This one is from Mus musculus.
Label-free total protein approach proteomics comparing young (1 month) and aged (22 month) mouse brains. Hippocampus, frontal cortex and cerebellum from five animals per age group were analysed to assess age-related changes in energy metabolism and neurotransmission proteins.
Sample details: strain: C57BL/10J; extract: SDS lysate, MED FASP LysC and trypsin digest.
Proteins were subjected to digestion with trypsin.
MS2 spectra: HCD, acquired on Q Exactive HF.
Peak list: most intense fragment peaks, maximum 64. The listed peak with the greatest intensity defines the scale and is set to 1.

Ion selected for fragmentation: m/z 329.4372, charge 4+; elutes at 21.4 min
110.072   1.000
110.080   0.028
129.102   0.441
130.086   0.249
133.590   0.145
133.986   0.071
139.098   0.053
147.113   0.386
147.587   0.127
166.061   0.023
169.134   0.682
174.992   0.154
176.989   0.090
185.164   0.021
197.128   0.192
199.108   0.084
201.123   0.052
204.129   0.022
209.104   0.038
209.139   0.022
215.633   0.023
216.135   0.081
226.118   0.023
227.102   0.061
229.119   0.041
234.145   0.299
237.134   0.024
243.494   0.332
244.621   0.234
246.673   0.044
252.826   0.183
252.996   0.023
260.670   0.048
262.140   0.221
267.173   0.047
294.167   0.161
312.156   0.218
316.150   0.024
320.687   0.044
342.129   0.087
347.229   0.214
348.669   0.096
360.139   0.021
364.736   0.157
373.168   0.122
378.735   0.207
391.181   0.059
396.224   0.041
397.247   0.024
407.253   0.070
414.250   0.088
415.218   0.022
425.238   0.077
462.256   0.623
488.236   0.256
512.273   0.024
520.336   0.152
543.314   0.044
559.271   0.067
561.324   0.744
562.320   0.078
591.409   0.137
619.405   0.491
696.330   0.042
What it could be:
1. RHLLVHAPEDK, near certain, 99%
Modified residues: none | Molecular formula: C58H95N19O16 | Calculated monoisotopic mass: 1313.7204 Da | Intensity explained: 52% | Bonds covered: 9 of 10 | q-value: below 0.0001 | Protein match: ATP-citrate synthase (Acly, Q91V92) | Order taken from the database: R1-H2
Assigned peaks: 147.113 (y1); 262.140 (y2); 391.181 (y3); 488.236 (y4); 244.621 (y4++); 559.271 (y5); 696.330 (y6); 348.669 (y6++); 294.167 (b2); 147.587 (b2++); 407.253 (b3); 204.129 (b3++); 520.336 (b4); 260.670 (b4++); 619.405 (b5); 378.735 (b6++); 252.826 (b6+++); 414.250 (b7++); 129.102 (y1-H2O); 130.086 (y1-NH3); 373.168 (y3-H2O); 591.409 (a5); 199.108 (internal PE-CO); 209.104 (internal HA); 209.139 (internal VH-CO); 227.102 (internal PE); 237.134 (internal VH); 342.129 (internal PED); 110.072 (imm H)